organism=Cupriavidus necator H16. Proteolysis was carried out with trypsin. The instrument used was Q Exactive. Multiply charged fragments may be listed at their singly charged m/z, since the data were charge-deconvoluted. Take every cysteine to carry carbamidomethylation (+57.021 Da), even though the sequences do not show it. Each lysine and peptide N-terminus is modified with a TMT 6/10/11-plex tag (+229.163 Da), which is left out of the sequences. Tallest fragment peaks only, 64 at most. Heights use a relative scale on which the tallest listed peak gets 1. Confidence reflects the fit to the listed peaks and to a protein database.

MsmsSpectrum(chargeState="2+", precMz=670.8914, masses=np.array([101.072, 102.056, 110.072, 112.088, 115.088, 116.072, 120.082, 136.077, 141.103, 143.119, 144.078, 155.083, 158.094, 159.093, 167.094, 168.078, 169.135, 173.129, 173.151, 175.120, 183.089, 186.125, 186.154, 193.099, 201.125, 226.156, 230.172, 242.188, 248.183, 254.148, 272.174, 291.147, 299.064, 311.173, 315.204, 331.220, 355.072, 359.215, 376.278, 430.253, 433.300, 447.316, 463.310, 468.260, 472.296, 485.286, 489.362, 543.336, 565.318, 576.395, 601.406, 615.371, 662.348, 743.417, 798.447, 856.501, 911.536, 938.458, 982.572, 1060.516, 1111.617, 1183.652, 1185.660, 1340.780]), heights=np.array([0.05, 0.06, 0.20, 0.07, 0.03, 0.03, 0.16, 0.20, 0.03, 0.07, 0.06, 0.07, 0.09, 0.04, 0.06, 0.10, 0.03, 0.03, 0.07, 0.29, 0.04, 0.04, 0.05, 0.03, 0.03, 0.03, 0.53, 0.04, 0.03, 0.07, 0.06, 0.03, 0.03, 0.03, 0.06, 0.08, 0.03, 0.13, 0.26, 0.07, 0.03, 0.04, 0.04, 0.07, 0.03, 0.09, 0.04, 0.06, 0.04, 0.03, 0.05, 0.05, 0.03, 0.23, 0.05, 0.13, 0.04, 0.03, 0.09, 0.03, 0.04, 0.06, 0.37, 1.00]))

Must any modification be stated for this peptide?
None.

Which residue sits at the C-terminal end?
R = arginine.

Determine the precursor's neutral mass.
1339.768 Da, calculated as (m/z − 1.00728) × 2.

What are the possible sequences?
{"EALEALPGVGR": "near certain, 99%"}

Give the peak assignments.
p at 1340.780; cleaved tag at 230.172; y1 at 175.120; b5 at 743.417; b6 at 856.501; b1 at 359.215; y10 at 982.572; y5 at 485.286; y1-NH3 at 158.094; a1 at 331.220; b2 at 430.253; y5-NH3 at 468.260; Imm-R-NH3 at 112.088; b3 at 543.336; Imm-E at 102.056; y8 at 798.447; y9 at 911.536; int. PGVG at 311.173

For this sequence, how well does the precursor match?
The calculated m/z comes out at 670.8904, for an error of +1.5 ppm.

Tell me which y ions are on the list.
y1, y5, y8, y9 and y10.

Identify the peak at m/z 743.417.
Assignment for m/z 743.417: b5, i.e. the first 5 residues (EALEA), charge 1+.

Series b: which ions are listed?
b1, b2, b3, b5 and b6.